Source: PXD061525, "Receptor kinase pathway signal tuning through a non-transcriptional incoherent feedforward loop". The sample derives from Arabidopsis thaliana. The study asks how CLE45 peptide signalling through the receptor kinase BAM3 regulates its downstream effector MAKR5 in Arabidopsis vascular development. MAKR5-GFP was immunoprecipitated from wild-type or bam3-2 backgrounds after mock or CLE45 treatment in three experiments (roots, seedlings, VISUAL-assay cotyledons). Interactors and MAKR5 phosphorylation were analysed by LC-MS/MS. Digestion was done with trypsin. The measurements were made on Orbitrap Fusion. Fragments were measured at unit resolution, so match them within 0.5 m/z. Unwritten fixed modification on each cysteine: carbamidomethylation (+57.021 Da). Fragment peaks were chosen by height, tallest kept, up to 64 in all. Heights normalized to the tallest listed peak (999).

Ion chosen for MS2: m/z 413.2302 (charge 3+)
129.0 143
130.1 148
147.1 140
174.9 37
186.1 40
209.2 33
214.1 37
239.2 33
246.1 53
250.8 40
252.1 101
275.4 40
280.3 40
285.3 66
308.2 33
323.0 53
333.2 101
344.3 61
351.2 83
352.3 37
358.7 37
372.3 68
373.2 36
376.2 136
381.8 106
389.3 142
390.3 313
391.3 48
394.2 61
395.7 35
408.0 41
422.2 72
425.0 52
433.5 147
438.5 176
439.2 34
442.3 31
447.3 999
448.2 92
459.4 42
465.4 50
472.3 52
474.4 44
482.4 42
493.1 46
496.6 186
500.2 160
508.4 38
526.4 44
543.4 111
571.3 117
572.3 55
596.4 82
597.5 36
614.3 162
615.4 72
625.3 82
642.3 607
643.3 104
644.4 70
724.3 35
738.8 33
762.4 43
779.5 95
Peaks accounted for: {"147.1": "y1 +K", "246.1": "y2 +V", "459.4": "y4 +NV", "596.4": "y5 +H", "285.3": "b2 +RQ", "372.3": "b3 +S", "500.2": "b4 +Q", "571.3": "b5 +A", "642.3": "b6 +A", "779.5": "b7 +H", "390.3": "b7(2+)", "447.3": "b8(2+) +N", "496.6": "b9(2+) +V", "130.1": "y1-17", "442.3": "y4-17", "625.3": "b6-17", "129.0": "a1 or y1-18", "572.3": "b5+i", "597.5": "y5+i", "643.3": "b6+i"}
Hits:
1. RQSQAAHNVVK - 99%
Matched intensity: 56%
Backbone bonds with an ion: 9 of 10
Measured neutral mass: 1236.669 Da
Order not shown by the fragments: R1-Q2